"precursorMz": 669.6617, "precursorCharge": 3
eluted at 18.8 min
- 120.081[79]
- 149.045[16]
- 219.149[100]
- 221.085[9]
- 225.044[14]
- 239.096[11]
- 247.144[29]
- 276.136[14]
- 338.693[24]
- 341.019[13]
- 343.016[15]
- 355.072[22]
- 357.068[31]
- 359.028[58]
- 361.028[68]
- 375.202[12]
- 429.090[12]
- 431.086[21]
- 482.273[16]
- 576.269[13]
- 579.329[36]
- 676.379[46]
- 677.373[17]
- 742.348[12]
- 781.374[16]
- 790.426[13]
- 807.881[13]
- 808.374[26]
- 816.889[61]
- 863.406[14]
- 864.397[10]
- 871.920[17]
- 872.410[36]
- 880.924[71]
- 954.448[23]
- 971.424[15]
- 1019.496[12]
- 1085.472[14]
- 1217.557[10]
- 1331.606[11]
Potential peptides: {"VFQASRPSDGGDNPPPHTK": "99%"}
Mods: none; Chemical formula: C86H131N27O29; Precursor mass error: +1.3 ppm; Share of listed intensity explained: 63%; Bond coverage: 9 of 18; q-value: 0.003; Observed mass: 2005.963 Da; Order not shown by the fragments: S5-D9, G10-D12, P16-K19
Peak labels: 219.149 a2; 120.081 immonium F; 880.924 y17^2; 816.889 y16^2; 676.379 y6; 579.329 y5; 872.410 y17-NH3^2; 247.144 b2; 808.374 y16-NH3^2; 338.693 y6^2; 954.448 y18^2; 871.920 y17-H2O^2; 482.273 y4; 781.374 y15^2; 276.136 int FQ; 807.881 y16-H2O^2; 790.426 y7; 375.202 b3; 1019.496 y10; 1331.606 b13; 1217.557 b12

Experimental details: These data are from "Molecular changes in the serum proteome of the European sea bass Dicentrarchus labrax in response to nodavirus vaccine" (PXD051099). Taxon: Dicentrarchus labrax. Sample conditions: material: blood serum. Digestion was done with trypsin. Recorded on Orbitrap Exploris 480.